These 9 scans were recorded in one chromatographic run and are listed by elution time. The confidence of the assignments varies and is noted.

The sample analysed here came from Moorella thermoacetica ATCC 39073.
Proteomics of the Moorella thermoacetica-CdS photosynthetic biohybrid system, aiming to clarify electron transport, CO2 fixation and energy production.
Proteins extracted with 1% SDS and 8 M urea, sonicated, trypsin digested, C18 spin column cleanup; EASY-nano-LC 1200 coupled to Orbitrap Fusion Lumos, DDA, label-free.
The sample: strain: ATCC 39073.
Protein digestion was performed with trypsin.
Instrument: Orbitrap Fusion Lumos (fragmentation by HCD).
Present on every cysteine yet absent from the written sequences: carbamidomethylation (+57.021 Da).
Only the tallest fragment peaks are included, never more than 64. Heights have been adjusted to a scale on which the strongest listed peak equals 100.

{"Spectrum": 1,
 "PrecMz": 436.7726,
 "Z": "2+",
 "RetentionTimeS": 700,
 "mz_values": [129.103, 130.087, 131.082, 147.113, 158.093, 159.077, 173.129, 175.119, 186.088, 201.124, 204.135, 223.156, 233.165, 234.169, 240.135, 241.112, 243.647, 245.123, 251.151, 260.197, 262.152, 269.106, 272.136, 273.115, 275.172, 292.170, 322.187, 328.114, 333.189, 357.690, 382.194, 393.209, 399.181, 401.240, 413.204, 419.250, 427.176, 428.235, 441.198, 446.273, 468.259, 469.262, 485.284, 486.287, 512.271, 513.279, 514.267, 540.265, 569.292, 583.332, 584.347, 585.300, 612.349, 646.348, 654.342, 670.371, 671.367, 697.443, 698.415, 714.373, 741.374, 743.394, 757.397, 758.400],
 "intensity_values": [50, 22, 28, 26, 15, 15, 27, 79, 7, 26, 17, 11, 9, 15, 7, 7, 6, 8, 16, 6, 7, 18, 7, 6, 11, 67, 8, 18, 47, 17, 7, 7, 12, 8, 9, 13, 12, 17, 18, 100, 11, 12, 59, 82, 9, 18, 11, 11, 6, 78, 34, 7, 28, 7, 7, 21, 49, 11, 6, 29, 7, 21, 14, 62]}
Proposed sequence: RVEAGVIK picked at isotope +1 - low
Annotated peaks:
m/z 147.113: y1
m/z 260.197: y2
m/z 513.279: b5
m/z 612.349: b6
m/z 129.103: y1-H2O
m/z 130.087: y1-NH3
m/z 698.415: y7-NH3
m/z 485.284: a5
m/z 584.347: a6

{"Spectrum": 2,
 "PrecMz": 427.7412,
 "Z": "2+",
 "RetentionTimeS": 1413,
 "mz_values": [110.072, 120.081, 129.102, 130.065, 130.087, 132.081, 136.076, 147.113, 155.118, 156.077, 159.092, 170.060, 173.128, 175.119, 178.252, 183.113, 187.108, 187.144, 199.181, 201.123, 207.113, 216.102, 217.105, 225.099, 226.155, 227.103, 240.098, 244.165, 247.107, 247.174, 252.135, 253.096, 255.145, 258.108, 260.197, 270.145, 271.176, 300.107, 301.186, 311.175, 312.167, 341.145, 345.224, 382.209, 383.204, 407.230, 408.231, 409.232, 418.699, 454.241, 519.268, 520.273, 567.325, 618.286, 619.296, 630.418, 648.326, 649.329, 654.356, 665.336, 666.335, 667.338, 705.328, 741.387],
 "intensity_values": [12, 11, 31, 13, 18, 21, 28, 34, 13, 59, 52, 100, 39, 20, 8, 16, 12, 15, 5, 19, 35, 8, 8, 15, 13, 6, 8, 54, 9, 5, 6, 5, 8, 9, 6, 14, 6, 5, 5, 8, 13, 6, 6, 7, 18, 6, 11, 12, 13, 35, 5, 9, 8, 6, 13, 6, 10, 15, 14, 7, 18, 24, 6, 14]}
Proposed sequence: LSSIAAGVH - very high
Annotated peaks:
m/z 156.077: y1
m/z 255.145: y2
m/z 312.167: y3
m/z 383.204: y4
m/z 454.241: y5
m/z 567.325: y6
m/z 654.356: y7
m/z 741.387: y8
m/z 201.123: b2
m/z 183.113: b2-H2O
m/z 270.145: b3-H2O
m/z 173.128: a2
m/z 110.072: H immonium

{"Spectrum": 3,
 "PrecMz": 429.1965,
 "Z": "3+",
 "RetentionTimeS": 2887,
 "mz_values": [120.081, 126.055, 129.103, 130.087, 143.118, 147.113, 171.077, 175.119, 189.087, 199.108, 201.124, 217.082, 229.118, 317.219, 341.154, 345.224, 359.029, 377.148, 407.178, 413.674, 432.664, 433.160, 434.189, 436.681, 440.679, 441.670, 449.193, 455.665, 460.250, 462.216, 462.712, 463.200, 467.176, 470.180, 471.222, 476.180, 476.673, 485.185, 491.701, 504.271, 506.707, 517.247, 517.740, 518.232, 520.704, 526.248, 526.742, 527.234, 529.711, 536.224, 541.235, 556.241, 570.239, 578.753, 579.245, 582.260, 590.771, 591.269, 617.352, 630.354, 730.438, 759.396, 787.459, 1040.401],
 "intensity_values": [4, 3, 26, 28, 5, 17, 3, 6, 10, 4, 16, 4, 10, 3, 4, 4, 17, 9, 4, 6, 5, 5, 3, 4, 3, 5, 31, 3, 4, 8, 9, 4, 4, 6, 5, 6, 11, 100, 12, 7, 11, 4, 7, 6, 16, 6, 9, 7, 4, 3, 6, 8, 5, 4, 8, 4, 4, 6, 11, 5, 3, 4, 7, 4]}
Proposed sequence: SEQPGIGFDAVK, carrying a calcium ion in place of two protons (+37.947 Da) at an undetermined site - low
Annotated peaks:
m/z 147.113: y1
m/z 317.219: y3
m/z 471.222: y9++
m/z 217.082: b2
m/z 1040.401: b10
m/z 129.103: y1-H2O
m/z 130.087: y1-NH3
m/z 462.216: y9-H2O++
m/z 462.712: y9-NH3++
m/z 526.248: y10-H2O++
m/z 526.742: y10-NH3++
m/z 590.771: y11-H2O++
m/z 189.087: a2
m/z 120.081: F immonium

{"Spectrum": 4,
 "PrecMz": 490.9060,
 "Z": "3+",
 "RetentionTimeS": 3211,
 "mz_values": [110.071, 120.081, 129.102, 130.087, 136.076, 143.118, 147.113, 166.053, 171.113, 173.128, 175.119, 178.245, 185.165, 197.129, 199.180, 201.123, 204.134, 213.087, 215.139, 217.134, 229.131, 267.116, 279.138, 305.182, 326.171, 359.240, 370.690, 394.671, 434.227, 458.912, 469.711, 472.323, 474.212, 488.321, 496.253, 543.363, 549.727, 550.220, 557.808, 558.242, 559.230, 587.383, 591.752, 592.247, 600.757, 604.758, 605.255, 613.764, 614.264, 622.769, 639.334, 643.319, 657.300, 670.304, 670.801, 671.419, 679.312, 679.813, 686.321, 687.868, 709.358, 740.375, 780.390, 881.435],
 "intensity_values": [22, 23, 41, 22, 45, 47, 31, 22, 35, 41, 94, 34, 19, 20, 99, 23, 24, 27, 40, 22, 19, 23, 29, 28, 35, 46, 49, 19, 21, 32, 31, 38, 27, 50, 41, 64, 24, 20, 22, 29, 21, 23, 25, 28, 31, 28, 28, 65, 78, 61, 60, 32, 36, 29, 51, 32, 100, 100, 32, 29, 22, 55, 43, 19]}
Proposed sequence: IIESLTQDVETGK and a calcium ion in place of two protons (+37.947 Da), position not fixed by the fragments - high
Annotated peaks:
m/z 147.113: y1
m/z 204.134: y2
m/z 305.182: y3
m/z 434.227: y4
m/z 622.769: y11++
m/z 679.312: y12++
m/z 129.102: y1-H2O
m/z 130.087: y1-NH3
m/z 613.764: y11-H2O++
m/z 670.304: y12-H2O++
m/z 670.801: y12-NH3++
m/z 199.180: a2
m/z 614.264: y11-H2O++ isotope
m/z 679.813: y12++ isotope

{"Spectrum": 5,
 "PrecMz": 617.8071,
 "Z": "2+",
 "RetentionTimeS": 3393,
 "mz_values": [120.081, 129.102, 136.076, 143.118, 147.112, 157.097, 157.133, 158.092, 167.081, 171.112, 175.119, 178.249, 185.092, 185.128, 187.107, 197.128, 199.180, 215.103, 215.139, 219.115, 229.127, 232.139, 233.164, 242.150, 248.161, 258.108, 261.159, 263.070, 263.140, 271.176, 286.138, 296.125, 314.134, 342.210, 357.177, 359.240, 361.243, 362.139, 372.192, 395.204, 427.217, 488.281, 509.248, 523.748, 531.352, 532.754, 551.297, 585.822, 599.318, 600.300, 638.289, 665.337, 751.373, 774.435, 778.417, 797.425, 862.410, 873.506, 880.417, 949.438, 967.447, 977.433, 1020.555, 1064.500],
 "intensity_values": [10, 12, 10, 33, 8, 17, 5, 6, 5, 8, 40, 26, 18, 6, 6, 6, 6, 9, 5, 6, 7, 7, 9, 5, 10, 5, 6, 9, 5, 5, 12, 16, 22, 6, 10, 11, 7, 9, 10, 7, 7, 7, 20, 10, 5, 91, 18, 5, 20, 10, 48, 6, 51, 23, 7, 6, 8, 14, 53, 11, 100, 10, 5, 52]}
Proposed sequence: GLPSEIENYGR - very high
Annotated peaks:
m/z 175.119: y1
m/z 232.139: y2
m/z 395.204: y3
m/z 509.248: y4
m/z 638.289: y5
m/z 751.373: y6
m/z 880.417: y7
m/z 967.447: y8
m/z 1064.500: y9
m/z 532.754: y9++
m/z 171.112: b2
m/z 158.092: y1-NH3
m/z 862.410: y7-H2O
m/z 949.438: y8-H2O
m/z 523.748: y9-H2O++
m/z 143.118: a2
m/z 157.097: internal-PS-CO
m/z 167.081: internal-PS-H2O
m/z 185.092: internal-PS
m/z 296.125: internal-PSE-H2O
m/z 314.134: internal-PSE
m/z 357.177: internal-IEN
m/z 427.217: internal-LPSE
m/z 136.076: Y immonium

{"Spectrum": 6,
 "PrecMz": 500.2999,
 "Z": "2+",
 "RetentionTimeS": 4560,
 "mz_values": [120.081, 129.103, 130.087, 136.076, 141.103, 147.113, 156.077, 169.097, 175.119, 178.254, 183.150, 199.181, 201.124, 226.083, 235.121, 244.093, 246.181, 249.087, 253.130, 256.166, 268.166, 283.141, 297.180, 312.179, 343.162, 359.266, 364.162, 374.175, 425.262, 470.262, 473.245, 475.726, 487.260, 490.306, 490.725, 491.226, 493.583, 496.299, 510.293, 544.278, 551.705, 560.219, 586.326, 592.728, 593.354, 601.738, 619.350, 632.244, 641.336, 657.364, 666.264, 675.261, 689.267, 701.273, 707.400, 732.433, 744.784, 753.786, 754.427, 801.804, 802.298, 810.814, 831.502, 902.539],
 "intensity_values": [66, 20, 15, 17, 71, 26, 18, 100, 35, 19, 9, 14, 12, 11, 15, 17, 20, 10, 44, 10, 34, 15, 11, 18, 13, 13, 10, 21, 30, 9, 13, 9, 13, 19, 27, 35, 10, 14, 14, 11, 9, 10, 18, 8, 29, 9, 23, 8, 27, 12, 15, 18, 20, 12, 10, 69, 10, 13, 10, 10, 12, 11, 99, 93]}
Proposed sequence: PAVLEMLVK - very high
Annotated peaks:
m/z 147.113: y1
m/z 246.181: y2
m/z 359.266: y3
m/z 490.306: y4
m/z 619.350: y5
m/z 732.433: y6
m/z 831.502: y7
m/z 902.539: y8
m/z 169.097: b2
m/z 268.166: b3
m/z 510.293: b5
m/z 641.336: b6
m/z 129.103: y1-H2O
m/z 130.087: y1-NH3
m/z 141.103: a2
m/z 374.175: internal-LEM
m/z 473.245: internal-VLEM
m/z 487.260: internal-LEML

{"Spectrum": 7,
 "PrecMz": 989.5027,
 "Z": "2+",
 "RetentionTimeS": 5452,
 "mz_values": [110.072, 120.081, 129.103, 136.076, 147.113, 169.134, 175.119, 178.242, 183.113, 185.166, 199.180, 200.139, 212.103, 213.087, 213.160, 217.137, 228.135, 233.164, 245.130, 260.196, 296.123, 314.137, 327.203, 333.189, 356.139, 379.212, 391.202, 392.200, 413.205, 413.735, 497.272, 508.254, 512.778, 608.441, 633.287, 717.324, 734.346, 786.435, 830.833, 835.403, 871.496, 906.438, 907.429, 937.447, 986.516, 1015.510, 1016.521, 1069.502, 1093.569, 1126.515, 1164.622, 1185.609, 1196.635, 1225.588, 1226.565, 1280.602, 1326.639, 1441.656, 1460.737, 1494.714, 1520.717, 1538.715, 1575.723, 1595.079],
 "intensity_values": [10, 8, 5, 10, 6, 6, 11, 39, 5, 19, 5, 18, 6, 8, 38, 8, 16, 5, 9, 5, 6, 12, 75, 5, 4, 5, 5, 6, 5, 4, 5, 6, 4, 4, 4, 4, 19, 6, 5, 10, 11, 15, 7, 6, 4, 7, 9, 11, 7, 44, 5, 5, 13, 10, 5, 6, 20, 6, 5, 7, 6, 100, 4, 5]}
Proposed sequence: VLNIPDTVGYATPEEFGR - very high
Annotated peaks:
m/z 175.119: y1
m/z 379.212: y3
m/z 508.254: y4
m/z 734.346: y6
m/z 835.403: y7
m/z 906.438: y8
m/z 1069.502: y9
m/z 1126.515: y10
m/z 1225.588: y11
m/z 1326.639: y12
m/z 1441.656: y13
m/z 1538.715: y14
m/z 213.160: b2
m/z 327.203: b3
m/z 717.324: y6-NH3
m/z 1520.717: y14-H2O
m/z 185.166: a2
m/z 200.139: internal-LN-CO
m/z 213.087: internal-PD
m/z 228.135: internal-LN
m/z 296.123: internal-PDT-H2O
m/z 314.137: internal-PDT
m/z 391.202: internal-VGYA
m/z 413.205: internal-PDTV
m/z 633.287: internal-PDTVGY
m/z 120.081: F immonium
m/z 136.076: Y immonium

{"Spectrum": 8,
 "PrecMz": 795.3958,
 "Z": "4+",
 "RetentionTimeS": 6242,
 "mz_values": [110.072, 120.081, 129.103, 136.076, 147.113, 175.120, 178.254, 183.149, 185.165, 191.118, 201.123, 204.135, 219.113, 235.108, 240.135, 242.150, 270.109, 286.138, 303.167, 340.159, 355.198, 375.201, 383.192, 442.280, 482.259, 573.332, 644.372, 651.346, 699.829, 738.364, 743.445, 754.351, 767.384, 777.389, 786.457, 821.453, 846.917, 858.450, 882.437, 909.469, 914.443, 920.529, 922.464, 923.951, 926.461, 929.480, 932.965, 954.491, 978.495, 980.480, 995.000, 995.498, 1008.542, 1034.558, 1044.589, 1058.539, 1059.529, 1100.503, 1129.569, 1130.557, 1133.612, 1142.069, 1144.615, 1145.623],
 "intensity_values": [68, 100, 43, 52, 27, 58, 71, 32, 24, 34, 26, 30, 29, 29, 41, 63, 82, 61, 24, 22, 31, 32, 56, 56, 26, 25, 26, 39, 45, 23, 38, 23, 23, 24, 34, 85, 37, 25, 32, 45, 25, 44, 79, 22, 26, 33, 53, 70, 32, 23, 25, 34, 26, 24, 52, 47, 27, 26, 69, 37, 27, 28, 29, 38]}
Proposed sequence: GDLQPGDLVFFHTYSQDISHVGIYLGNGK picked at isotope +1 - moderate or GDLQ[+0.9840]PGDLVFFHTYSQDISHVGIYLGNGK - very low
Annotated peaks under the best match:
m/z 147.113: y1
m/z 204.135: y2
m/z 375.201: y4
m/z 651.346: y6
m/z 821.453: y8
m/z 920.529: y9
m/z 1144.615: y11
m/z 926.461: y17++
m/z 995.000: y18++
m/z 1142.069: y20++
m/z 286.138: b3
m/z 129.103: y1-H2O
m/z 1059.529: y19-H2O++
m/z 270.109: internal-PGD
m/z 383.192: internal-PGDL
m/z 482.259: internal-PGDLV
m/z 110.072: H immonium
m/z 120.081: F immonium
m/z 136.076: Y immonium
m/z 995.498: y18++ isotope
m/z 1145.623: y11 isotope

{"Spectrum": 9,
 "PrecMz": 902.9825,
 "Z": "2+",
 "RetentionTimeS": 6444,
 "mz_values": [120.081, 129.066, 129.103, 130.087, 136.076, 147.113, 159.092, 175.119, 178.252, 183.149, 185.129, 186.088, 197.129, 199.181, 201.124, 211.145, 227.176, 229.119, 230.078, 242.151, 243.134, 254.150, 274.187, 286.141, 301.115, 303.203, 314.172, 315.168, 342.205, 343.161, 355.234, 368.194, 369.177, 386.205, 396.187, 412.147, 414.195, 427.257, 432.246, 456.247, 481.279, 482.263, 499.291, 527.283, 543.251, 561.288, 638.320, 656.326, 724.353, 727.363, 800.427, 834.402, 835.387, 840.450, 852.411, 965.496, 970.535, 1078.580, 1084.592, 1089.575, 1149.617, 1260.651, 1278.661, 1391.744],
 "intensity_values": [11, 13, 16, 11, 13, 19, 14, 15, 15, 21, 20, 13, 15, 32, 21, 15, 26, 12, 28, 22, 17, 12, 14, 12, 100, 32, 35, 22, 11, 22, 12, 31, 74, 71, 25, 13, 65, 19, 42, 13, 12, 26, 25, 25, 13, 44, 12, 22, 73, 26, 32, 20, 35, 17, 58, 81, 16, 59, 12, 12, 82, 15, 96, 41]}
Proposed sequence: unassigned